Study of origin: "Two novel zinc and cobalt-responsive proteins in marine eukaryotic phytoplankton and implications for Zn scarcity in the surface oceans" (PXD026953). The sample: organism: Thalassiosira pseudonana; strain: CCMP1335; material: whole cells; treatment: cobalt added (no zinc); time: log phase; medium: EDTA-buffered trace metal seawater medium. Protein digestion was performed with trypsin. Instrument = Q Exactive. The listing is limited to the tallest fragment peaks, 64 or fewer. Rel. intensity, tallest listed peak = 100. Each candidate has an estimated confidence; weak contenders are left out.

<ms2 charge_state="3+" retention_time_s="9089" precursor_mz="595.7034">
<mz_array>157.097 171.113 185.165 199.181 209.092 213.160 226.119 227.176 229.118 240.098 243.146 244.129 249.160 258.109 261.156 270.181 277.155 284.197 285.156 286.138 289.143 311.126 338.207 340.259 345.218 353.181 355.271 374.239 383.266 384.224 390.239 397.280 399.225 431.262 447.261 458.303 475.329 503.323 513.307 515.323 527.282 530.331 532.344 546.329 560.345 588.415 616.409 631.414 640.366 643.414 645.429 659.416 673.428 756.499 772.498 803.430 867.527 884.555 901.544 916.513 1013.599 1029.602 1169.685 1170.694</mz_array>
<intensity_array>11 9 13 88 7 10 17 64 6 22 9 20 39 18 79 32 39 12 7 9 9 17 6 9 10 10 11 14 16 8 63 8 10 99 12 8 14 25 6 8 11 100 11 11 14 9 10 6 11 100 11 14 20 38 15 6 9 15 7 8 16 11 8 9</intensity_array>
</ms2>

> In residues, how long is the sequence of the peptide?
Its length is 16 residues.

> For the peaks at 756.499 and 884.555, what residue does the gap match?
Gap 128.056: glutamine (Q), residue mass 128.059.

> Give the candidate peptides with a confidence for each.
{"LLYLLGVEQIIVGINK": "99%"}

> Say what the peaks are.
157.097 -> internal-GV | 171.113 -> internal-LG | 185.165 -> internal-IV-28 | 199.181 -> a2 | 213.160 -> internal-IV | 227.176 -> b2 | 229.118 -> internal-VE | 240.098 -> internal-EQ-18 | 243.146 -> y2-18 | 244.129 -> y2-17 | 249.160 -> internal-LY-28 | 258.109 -> internal-EQ | 261.156 -> y2 | 270.181 -> internal-LGV | 277.155 -> internal-LY | 284.197 -> internal-LLG | 285.156 -> internal-GIN | 286.138 -> internal-GVE | 374.239 -> y3 | 383.266 -> internal-LLGV | 384.224 -> internal-VGIN | 390.239 -> b3 | 399.225 -> internal-LGVE | 431.262 -> y4 | 447.261 -> internal-YLLG | 475.329 -> a4 | 503.323 -> b4 | 513.307 -> y5-17 | 530.331 -> y5 | 588.415 -> a5 | 616.409 -> b5 | 643.414 -> y6 | 673.428 -> b6 | 756.499 -> y7 | 772.498 -> b7 | 867.527 -> y8-17 | 884.555 -> y8 | 901.544 -> b8 | 1013.599 -> y9 | 1029.602 -> b9 | 1169.685 -> y11 | 1170.694 -> y11 iso1

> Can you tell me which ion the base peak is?
Peak at m/z 530.331, assigned y5: the last 5 residues (VGINK), charge 1+.